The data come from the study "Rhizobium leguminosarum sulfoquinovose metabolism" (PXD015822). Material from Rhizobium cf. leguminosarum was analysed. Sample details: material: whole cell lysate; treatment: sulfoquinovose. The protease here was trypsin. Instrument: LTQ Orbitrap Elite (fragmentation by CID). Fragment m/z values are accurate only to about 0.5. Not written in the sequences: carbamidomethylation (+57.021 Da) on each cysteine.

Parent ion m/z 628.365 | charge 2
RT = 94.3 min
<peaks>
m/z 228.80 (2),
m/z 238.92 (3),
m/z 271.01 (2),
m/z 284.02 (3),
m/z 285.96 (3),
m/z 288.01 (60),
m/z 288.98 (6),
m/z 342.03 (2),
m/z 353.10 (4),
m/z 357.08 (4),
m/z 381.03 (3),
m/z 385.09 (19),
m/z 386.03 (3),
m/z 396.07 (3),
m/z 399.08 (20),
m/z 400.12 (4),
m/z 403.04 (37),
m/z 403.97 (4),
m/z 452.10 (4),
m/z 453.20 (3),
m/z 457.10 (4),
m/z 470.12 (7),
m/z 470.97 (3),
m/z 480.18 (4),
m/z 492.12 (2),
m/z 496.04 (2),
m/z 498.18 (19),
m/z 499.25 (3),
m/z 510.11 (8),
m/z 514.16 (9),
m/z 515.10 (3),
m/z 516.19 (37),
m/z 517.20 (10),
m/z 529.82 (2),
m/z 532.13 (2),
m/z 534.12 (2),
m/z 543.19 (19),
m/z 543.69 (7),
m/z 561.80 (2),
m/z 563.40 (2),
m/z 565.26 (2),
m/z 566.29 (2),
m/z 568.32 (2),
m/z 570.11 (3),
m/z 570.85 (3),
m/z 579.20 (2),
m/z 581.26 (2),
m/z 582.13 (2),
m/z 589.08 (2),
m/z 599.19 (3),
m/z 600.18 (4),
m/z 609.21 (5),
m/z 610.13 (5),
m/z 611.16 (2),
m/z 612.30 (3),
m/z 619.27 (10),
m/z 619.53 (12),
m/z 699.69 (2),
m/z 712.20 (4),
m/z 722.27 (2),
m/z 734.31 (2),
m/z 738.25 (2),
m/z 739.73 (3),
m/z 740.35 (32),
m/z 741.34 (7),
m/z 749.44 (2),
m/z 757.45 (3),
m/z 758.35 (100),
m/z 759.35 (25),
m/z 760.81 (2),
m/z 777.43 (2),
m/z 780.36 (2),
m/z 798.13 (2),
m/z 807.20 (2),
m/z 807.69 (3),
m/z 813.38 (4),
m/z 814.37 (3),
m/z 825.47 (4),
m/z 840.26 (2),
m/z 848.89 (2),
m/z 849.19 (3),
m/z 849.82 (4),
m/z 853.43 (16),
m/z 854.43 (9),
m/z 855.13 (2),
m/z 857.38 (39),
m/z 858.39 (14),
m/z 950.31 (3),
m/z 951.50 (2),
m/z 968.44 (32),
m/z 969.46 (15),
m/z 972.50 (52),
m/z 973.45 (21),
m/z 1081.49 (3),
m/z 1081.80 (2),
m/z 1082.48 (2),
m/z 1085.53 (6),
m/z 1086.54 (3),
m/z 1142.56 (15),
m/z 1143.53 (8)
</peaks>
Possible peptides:
1. LGIDVELIDLR (tentative)
2. IGIDVELIDLR (tentative)
Annotated peaks (best match): 284.02 -> b3; 288.01 -> y2; 381.03 -> b4-18; 385.09 -> y3-18; 399.08 -> b4; 400.12 -> b4 iso1; 403.04 -> y3; 403.97 -> y3 iso1; 480.18 -> b5-18; 498.18 -> b5; 516.19 -> y4; 517.20 -> y4 iso1; 543.19 -> y9^2+; 609.21 -> b6-18; 612.30 -> y5-17; 619.53 -> precursor-18^2+; 722.27 -> b7-18; 740.35 -> b7; 758.35 -> y6; 759.35 -> y6 iso1; 853.43 -> b8; 854.43 -> b8 iso1; 857.38 -> y7; 858.39 -> y7 iso1; 968.44 -> b9; 969.46 -> b9 iso1; 972.50 -> y8; 973.45 -> y8 iso1; 1081.49 -> b10; 1085.53 -> y9; 1086.54 -> y9 iso1; 1142.56 -> y10; 1143.53 -> y10 iso1